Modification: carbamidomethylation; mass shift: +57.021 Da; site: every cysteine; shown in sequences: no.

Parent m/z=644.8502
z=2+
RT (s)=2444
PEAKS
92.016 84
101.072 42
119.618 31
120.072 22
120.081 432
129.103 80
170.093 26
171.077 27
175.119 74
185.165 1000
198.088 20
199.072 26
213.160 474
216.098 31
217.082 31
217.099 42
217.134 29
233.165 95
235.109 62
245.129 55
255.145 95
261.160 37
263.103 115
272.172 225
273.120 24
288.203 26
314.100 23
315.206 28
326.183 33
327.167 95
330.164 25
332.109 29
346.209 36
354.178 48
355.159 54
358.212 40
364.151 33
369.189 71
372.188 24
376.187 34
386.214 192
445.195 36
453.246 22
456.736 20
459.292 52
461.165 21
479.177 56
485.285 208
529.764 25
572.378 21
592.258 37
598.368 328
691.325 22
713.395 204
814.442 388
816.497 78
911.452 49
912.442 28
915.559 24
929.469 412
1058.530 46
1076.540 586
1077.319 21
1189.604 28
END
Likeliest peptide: VLFDTDLVNPR, 99%
PTMs: none; Monoisotopic mass: 1287.6823 Da; Error: +2.7 ppm; Matched intensity: 82%; Bond coverage: 9 of 10; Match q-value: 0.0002; Measured neutral mass: 1287.686 Da; Residues the ladder does not order: V1-L2
Annotation:
  175.119 y(1)
  272.172 y(2)
  386.214 y(3)
  485.285 y(4)
  598.368 y(5)
  713.395 y(6)
  814.442 y(7)
  929.469 y(8)
  1076.540 y(9)
  213.160 b(2)
  691.325 b(6)
  255.145 y(2)-NH3
  369.189 y(3)-NH3
  911.452 y(8)-H2O
  912.442 y(8)-NH3
  1058.530 y(9)-H2O
  529.764 y(9)-H2O++
  185.165 a(2)
  199.072 int(DT-H2O)
  217.082 int(DT)
  233.165 int(LF-CO)
  235.109 int(FD-CO)
  261.160 int(LF)
  263.103 int(FD)
  314.100 int(DTD-H2O)
  330.164 int(TDL)
  332.109 int(DTD)
  364.151 int(FDT)
  376.187 int(LFD)
  445.195 int(DTDL)
  479.177 int(FDTD)
  120.081 F immonium
Probable second peptide in the scan: QSGVVPFILQAK (2+), giving b(2) 216.098, b(3) 273.120, y(3) 346.209, b(4) 372.188, y(4) 459.292, y(5) 572.378, y(7) 816.497

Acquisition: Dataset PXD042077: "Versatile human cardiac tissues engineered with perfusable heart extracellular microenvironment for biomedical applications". The sample is from Sus scrofa domesticus. Proteins were subjected to digestion with trypsin. Mass spectrometer: Q Exactive HF. Fragmentation method: HCD.